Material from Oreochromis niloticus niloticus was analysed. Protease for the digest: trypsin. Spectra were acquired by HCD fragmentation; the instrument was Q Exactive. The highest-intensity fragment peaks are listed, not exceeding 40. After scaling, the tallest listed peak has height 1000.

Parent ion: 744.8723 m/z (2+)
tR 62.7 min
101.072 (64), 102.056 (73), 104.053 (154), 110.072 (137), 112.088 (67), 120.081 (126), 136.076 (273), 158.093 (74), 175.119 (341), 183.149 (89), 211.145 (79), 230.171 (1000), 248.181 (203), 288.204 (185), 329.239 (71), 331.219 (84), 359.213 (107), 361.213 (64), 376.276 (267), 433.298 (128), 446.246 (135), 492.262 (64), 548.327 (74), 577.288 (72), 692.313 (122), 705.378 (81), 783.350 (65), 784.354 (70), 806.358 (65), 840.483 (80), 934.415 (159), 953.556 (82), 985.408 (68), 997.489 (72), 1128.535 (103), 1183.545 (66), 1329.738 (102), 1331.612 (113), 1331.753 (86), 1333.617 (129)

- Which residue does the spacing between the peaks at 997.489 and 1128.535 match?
  The match is methionine (M): gap 131.046, residue mass 131.040.

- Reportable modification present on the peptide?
  Yes, this peptide has a TMT 6/10/11-plex tag on the N-terminus.

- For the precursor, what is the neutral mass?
  A neutral mass of 1487.730 Da follows from (m/z − 1.00728) × 2.

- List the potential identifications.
  [+229.1629]-MSGSLYEMVSR
P(correct): 99%

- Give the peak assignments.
  intact tag at 230.171, y(1) at 175.119, imm Y at 136.076, imm M at 104.053, b(8) at 1128.535, b(5) at 705.378, y(1)-NH3 at 158.093, imm E at 102.056, b(7) at 997.489, imm R-NH3 at 112.088, b(1) at 361.213, y(4) at 492.262

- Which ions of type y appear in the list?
  y1 and y4.

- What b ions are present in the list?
  b1, b5, b7 and b8.

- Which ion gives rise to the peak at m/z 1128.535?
  The peak at m/z 1128.535 is assigned to b(8), which represents the first 8 residues (MSGSLYEM), charge 1+.